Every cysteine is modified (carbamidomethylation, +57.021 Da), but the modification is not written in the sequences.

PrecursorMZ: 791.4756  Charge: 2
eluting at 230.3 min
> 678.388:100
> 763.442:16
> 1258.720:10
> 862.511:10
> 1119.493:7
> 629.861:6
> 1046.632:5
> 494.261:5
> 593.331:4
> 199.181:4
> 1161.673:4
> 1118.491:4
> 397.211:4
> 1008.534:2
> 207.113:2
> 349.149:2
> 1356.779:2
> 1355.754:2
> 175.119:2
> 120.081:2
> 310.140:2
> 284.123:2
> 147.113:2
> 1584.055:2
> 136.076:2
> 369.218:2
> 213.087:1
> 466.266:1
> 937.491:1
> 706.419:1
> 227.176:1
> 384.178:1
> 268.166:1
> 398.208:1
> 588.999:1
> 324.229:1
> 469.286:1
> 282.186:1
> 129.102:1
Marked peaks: 175.119: y(1) +R; 593.331: y(5); 706.419: y(6) +L; 763.442: y(7) +G; 862.511: y(8) +V; 1046.632: y(10) +AL; 1161.673: y(11) +D; 1258.720: y(12) +P; 629.861: y(12)(2+); 1355.754: y(13) +P; 678.388: y(13)(2+); 227.176: b(2) +LL; 324.229: b(3) +P; 199.181: a(2); 213.087: int(PD); 284.123: int(PDA); 310.140: int(PPD); 397.211: int(PDAL); 494.261: int(PPDAL); 120.081: Imm-F
Top hit: LLPPDALVGLITFGR [99%]
Chemical formula: C75H124N18O19
Bond coverage: 9 of 14
From protein: Protein transport protein Sec23B (SEC23B, Q15437)

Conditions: Source organism: Homo sapiens. Recorded for this sample: material: peripheral blood mononuclear cell nuclear extract; treatment: none (nuclear proteome); extract: nuclear extract, FASP digest; method: label-free, SAX fractionation; fraction: SAX pH 3. Peptide fragmentation: HCD.